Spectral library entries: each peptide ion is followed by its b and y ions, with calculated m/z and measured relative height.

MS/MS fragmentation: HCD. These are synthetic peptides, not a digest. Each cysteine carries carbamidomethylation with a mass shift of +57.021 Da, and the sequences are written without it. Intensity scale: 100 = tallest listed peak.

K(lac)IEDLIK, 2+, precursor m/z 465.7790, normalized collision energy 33
147.113;73 y1
260.197;31 y2
314.207;28 b2
373.281;19 y3
443.250;27 b3
488.308;19 y4
558.277;49 b4
617.350;100 y5
671.361;11 b5
730.435;57 y6

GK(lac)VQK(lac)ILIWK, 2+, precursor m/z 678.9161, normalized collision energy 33
147.113;29 y1
258.145;100 b2
333.192;63 y2
357.213;24 b3
446.276;22 y3
485.272;3 b4
559.360;27 y4
672.444;19 y5
685.388;6 b5
798.472;3 b6
872.560;22 y6
911.556;6 b7
1000.619;39 y7
1099.687;42 y8

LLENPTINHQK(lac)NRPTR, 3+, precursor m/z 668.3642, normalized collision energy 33
175.119;3 y1
227.175;20 b2
356.218;4 b3
373.219;3 y3
470.261;2 b4
486.273;1 y7(2+)
554.802;4 y8(2+)
611.824;11 y9(2+)
668.361;10 b6
668.366;10 y10(2+)
718.889;10 y11(2+)
767.416;100 y12(2+)
815.937;9 b13(2+)
824.437;52 y13(2+)
843.480;1 y6
888.959;85 y14(2+)
945.501;17 y15(2+)

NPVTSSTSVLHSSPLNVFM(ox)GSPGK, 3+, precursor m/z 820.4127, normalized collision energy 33
147.113;45 y1
204.134;10 y2
212.103;52 b2
301.187;100 y3
311.171;63 b3
445.241;26 y5
592.276;12 y6
737.361;21 y14(2+)
739.344;32 y7
754.391;10 b15(2+)
793.903;12 y15(2+)
811.413;12 b16(2+)
838.413;15 y8
952.456;10 y9
1075.033;50 y21(2+)
1124.568;19 y22(2+)
1162.593;36 y11
1249.625;13 y12
1336.657;27 y13
1473.715;23 y14